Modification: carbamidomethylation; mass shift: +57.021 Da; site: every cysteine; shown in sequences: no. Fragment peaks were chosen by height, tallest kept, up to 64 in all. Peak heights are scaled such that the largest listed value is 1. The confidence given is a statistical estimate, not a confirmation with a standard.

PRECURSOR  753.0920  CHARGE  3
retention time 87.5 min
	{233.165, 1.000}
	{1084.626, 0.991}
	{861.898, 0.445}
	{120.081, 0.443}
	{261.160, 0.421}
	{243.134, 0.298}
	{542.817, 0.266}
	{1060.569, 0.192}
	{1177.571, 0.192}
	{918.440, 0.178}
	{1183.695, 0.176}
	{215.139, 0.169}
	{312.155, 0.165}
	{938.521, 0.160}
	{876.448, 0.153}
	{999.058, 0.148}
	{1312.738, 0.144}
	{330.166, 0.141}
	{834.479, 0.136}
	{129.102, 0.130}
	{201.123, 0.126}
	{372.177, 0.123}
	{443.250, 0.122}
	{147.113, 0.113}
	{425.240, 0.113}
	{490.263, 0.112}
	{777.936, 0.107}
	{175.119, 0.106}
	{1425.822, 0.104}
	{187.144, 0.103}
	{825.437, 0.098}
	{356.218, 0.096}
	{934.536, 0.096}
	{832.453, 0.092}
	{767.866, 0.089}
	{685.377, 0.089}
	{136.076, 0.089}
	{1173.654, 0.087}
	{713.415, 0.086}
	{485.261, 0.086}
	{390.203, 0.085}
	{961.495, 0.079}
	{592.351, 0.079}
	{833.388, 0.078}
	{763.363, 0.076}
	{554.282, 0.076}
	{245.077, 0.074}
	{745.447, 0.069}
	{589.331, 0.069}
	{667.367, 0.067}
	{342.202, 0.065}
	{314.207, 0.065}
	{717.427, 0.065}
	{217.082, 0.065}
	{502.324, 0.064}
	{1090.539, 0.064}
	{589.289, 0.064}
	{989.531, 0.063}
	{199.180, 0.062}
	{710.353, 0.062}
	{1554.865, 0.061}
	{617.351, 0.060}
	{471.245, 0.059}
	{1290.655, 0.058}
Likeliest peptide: FLESLLELEVPEIKDELIK
Reliability: 0.99
Mods: none; Chemical formula: C105H173N21O33; Theoretical neutral mass: 2256.2505 Da; Error: +1.6 ppm; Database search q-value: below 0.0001; Neutral mass: 2256.254 Da
Annotated peaks:
imm F	120.081
y1-H2O	129.102
y1	147.113
y3++	187.144
int(SL)	201.123
int(LE-CO)	215.139
int(ES)	217.082
a2	233.165
int(LE)	243.134
int(DE)	245.077
b2	261.160
int(LES-H2O)	312.155
int(SLL)	314.207
int(LES)	330.166
int(LEV)	342.202
int(LLE)	356.218
int(ELE)	372.177
b3	390.203
int(LESL)	443.250
int(ELEV)	471.245
int(LELE)	485.261
y4	502.324
y9++	542.817
y10++	592.351
y5	617.351
y12++	713.415
y6	745.447
y13++	777.936
b7	832.453
y14++	834.479
y16++	934.536
y17++	999.058
y9	1084.626
y10	1183.695
y11	1312.738
y12	1425.822
y13	1554.865
Probable second peptide in the scan: YKDLQDIIAILGMDELSEEDKVTVDR (4+, m/z 752.88): y1 175.119, y4 490.263, y5 589.331, y6 717.427, b6 763.363, b7 876.448, y8 961.495, b8 989.531, b9 1060.569, y9 1090.539, b10 1173.654, y10 1177.571, y11 1290.655

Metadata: Species in the dataset: Sulfurospirillum multivorans and Sulfurospirillum cavolei NBRC 109482. Cells lysed by bead mill; crude extract run briefly into SDS gel, band excised, reduced, alkylated, trypsin digested, ZipTip desalted; nano-LC C18 90 min gradient, Orbitrap Fusion DDA with HCD. Experimental condition: material: cells; extract: crude extract, short SDS gel cleanup. The proteins had been digested by trypsin. Mass spectrometer: Orbitrap Fusion. Fragmentation method: HCD.